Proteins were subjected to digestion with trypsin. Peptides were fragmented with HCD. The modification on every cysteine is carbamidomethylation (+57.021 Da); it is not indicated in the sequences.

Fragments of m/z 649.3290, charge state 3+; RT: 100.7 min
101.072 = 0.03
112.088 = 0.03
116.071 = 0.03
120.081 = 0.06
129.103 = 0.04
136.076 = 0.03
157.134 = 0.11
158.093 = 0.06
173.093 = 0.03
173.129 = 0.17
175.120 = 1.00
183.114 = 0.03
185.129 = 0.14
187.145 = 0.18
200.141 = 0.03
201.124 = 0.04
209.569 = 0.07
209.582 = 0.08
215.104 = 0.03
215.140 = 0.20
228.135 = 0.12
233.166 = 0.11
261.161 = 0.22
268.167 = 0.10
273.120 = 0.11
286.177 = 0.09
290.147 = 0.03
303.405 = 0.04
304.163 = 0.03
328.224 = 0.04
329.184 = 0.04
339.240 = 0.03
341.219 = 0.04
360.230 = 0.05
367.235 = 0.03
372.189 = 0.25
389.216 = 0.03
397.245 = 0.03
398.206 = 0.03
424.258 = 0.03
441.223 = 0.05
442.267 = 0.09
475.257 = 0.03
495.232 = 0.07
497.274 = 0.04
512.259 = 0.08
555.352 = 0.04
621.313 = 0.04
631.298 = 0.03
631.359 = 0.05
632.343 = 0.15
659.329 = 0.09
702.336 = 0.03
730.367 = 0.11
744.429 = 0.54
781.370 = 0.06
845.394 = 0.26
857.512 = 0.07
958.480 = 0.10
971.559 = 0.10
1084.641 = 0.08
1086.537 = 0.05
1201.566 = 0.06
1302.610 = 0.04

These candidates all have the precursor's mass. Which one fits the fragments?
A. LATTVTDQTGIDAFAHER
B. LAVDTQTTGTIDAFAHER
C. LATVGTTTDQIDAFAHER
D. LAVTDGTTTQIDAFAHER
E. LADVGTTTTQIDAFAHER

Option: C; peptide: LATVGTTTDQIDAFAHER. Matching b and y ions: 10 for A, 9 for B, 16 for C, 11 for D and 10 for E.

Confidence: very high
Peaks accounted for: 175.12 [y1], 304.16 [y2], 441.22 [y3], 512.26 [y4], 659.33 [y5], 730.37 [y6], 845.39 [y7], 958.48 [y8], 1086.54 [y9], 1201.57 [y10], 1302.61 [y11], 702.34 [y12++], 781.37 [y14++], 185.13 [b2], 286.18 [b3], 442.27 [b5], 158.09 [y1-NH3], 495.23 [y4-NH3], 268.17 [b3-H2O], 367.24 [b4-H2O], 424.26 [b5-H2O], 157.13 [a2], 173.09 [internal AT], 173.13 [internal TV-CO], 183.11 [internal TV-H2O], 201.12 [internal TV], 329.18 [internal ATVG], 101.07 [immonium Q], 112.09 [immonium R-NH3], 120.08 [immonium F]
Likely co-fragmented peptide: TLLNIPATQVTK (2+), giving 215.14 [b2], 328.22 [b3], 555.35 [b5], 744.43 [y7], 857.51 [y8], 971.56 [y9], 1084.64 [y10]